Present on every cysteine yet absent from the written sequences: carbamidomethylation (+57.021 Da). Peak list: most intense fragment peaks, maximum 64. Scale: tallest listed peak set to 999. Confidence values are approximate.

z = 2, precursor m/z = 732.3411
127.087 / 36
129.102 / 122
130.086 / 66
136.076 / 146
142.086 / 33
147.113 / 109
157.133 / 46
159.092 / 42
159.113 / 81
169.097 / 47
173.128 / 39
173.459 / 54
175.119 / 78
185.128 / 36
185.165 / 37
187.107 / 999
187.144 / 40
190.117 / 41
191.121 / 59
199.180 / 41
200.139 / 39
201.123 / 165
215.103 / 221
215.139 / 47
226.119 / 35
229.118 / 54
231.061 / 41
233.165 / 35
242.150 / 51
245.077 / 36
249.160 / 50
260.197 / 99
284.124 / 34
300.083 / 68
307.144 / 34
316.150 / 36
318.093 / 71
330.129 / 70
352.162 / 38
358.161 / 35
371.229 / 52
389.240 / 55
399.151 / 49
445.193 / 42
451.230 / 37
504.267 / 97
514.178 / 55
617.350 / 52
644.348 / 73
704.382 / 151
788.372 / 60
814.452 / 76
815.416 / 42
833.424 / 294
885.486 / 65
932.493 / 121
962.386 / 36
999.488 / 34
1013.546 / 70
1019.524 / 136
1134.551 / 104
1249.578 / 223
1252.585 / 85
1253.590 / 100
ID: DVDDSVESLDELK
ID confidence: very strong, 99%
PTMs: none; Precursor error: +0.1 ppm; Cleavages seen: 11 of 12; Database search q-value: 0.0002
Ion assignments:
129.10  y1-18
130.09  y1-17
147.11  y1
173.13  internal SL-28
187.11  a2
201.12  internal SL
215.10  b2
229.12  internal VE
231.06  internal DD
245.08  internal DE
260.20  y2
300.08  internal DDS-18
316.15  internal SVE
318.09  internal DDS
330.13  b3
358.16  internal LDE
371.23  y3-18
389.24  y3
445.19  internal ESLD
504.27  y4
514.18  b5-18
617.35  y5
704.38  y6
815.42  y7-18
833.42  y7
932.49  y8
1019.52  y9
1134.55  y10
1249.58  y11

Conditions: Protease used: trypsin. The instrument in this experiment was Orbitrap Fusion; ions were fragmented by HCD.